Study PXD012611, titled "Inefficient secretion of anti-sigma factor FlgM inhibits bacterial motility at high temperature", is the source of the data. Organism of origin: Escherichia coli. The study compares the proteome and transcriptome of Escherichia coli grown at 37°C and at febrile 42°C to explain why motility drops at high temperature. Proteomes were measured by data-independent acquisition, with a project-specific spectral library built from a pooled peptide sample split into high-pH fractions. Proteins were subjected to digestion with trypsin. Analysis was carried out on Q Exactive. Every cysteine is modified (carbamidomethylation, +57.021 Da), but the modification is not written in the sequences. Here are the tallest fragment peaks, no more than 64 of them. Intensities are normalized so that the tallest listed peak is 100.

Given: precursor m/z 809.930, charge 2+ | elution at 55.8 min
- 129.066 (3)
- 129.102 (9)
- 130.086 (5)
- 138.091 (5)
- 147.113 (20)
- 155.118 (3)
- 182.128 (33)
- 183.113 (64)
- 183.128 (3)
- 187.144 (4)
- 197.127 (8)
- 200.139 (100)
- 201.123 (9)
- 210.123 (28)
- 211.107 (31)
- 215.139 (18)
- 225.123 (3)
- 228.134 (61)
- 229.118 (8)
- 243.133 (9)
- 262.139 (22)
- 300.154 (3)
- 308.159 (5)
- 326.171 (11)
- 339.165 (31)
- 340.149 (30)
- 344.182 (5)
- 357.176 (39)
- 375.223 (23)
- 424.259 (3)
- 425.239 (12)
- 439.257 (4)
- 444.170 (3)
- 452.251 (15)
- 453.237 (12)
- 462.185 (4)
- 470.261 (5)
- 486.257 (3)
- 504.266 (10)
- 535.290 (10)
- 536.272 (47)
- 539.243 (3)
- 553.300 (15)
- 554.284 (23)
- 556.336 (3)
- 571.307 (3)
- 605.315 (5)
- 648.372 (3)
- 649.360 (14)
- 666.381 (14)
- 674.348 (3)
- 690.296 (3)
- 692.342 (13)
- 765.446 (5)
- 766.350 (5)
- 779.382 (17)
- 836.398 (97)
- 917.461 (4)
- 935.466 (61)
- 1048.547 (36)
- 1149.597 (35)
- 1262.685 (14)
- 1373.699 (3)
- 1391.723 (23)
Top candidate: QVELTLVGSSTELDK - near certain, 99%
Intensity explained: 78%; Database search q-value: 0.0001; Protein match: Chemotaxis protein CheA (cheA, P07363); Protein positions: 350-364; Measured neutral mass: 1617.845 Da
Assigned peaks:
- 129.066 (3) [?]
- 129.102 (9) [y1-H2O]
- 130.086 (5) [y1-NH3]
- 138.091 (5) [?]
- 147.113 (20) [y1]
- 155.118 (3) [?]
- 182.128 (33) [?]
- 183.113 (64) [?]
- 183.128 (3) [?]
- 187.144 (4) [int. LT-CO]
- 197.127 (8) [int. LT-H2O]
- 200.139 (100) [a2]
- 201.123 (9) [int. VE-CO]
- 210.123 (28) [b2-H2O]
- 211.107 (31) [b2-NH3]
- 215.139 (18) [int. LT]
- 225.123 (3) [int. EL-H2O]
- 228.134 (61) [b2]
- 229.118 (8) [int. VE]
- 243.133 (9) [int. EL]
- 262.139 (22) [y2]
- 300.154 (3) [?]
- 308.159 (5) [?]
- 326.171 (11) [int. ELT-H2O]
- 339.165 (31) [b3-H2O]
- 340.149 (30) [b3-NH3]
- 344.182 (5) [int. ELT]
- 357.176 (39) [b3]
- 375.223 (23) [y3]
- 424.259 (3) [?]
- 425.239 (12) [?]
- 439.257 (4) [?]
- 444.170 (3) [?]
- 452.251 (15) [b4-H2O]
- 453.237 (12) [b4-NH3]
- 462.185 (4) [?]
- 470.261 (5) [b4]
- 486.257 (3) [y4-H2O]
- 504.266 (10) [y4]
- 535.290 (10) [?]
- 536.272 (47) [?]
- 539.243 (3) [?]
- 553.300 (15) [b5-H2O]
- 554.284 (23) [b5-NH3]
- 556.336 (3) [?]
- 571.307 (3) [b5]
- 605.315 (5) [y5]
- 648.372 (3) [?]
- 649.360 (14) [?]
- 666.381 (14) [b6-H2O]
- 674.348 (3) [?]
- 690.296 (3) [?]
- 692.342 (13) [y6]
- 765.446 (5) [b7-H2O]
- 766.350 (5) [?]
- 779.382 (17) [y7]
- 836.398 (97) [y8]
- 917.461 (4) [y9-H2O]
- 935.466 (61) [y9]
- 1048.547 (36) [y10]
- 1149.597 (35) [y11]
- 1262.685 (14) [y12]
- 1373.699 (3) [?]
- 1391.723 (23) [y13]